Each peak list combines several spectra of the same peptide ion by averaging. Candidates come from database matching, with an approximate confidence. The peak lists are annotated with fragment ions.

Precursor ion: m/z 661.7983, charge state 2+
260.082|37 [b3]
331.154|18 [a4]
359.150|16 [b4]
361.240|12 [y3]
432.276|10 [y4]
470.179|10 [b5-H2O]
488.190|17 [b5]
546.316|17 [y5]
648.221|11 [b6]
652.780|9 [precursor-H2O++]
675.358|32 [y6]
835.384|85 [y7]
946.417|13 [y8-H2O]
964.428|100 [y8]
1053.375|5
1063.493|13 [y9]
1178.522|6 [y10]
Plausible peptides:
* SGDVEC[Carbamidomethyl]ENATLK: 0.99
PTMs: carbamidomethylation on C6; Elemental formula: C52H87N15O23S; Monoisotopic mass: 1321.5820 Da; Explained intensity: 99%

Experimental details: In terms of species, the sample is from Zea mays. Ions fragmented via CID.